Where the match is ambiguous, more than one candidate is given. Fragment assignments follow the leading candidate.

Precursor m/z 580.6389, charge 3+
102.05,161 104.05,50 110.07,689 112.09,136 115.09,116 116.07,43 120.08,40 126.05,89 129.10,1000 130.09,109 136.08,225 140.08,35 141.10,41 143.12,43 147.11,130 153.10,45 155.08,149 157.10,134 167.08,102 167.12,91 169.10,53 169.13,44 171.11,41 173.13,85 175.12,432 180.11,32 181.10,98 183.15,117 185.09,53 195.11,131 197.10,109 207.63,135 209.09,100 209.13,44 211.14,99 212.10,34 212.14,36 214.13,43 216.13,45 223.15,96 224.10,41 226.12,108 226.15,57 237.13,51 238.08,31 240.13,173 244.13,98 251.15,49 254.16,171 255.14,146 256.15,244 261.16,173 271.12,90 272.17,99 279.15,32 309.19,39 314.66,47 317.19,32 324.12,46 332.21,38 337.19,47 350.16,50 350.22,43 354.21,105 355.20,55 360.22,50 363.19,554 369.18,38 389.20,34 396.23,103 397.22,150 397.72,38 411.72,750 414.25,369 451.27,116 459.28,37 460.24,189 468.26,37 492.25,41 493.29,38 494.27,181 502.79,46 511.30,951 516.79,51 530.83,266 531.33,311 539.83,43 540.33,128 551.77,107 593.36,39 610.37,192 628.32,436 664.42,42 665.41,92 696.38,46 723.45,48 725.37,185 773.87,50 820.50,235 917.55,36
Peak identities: 102.05 (E immonium); 104.05 (M immonium); 112.09 (R-NH3 immonium); 141.10 (int(PA-CO)); 167.12 (int(PP-CO)); 169.10 (int(PA)); 175.12 (y1); 183.15 (int(PL-CO)); 195.11 (int(PP)); 207.63 (y4++); 211.14 (int(PL)); 240.13 (int(PAA)); 256.15 (y5++); 271.12 (b2-NH3); 314.66 (b5-H3PO4++); 317.19 (y3); 337.19 (int(PPAA)); 363.19 (b6-H3PO4++); 396.23 (y4-H2O); 397.22 (y4-NH3); 411.72 (b7-H3PO4++); 414.25 (y4); 459.28 (y9++); 460.24 (b8-H3PO4++); 494.27 (y5-NH3); 511.30 (y5); 516.79 (b9-H3PO4++); 610.37 (y6); 628.32 (b5-H3PO4); 723.45 (y7); 725.37 (b6-H3PO4); 820.50 (y8); 917.55 (y9)
Top hit: MRKET(ph)PPPLVPPAAR
Probability correct: 99%
Modifications: phosphorylation on T5; Molecular formula: C74H127N22O22PS; Calculated mass: 1738.8954 Da; Bonds covered: 8 of 14; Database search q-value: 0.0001; Source protein: Methylosome protein WDR77 (WDR77, Q9BQA1); Organism: Homo sapiens; Precursor neutral mass: 1738.895 Da

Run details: Sample species: Homo sapiens. Recorded for this sample: health: multiple myeloma; strain: MM.1S; extract: phosphopeptide enrichment (Fe3+-IMAC). Proteins were subjected to digestion with trypsin. Acquired on Q Exactive Plus with HCD.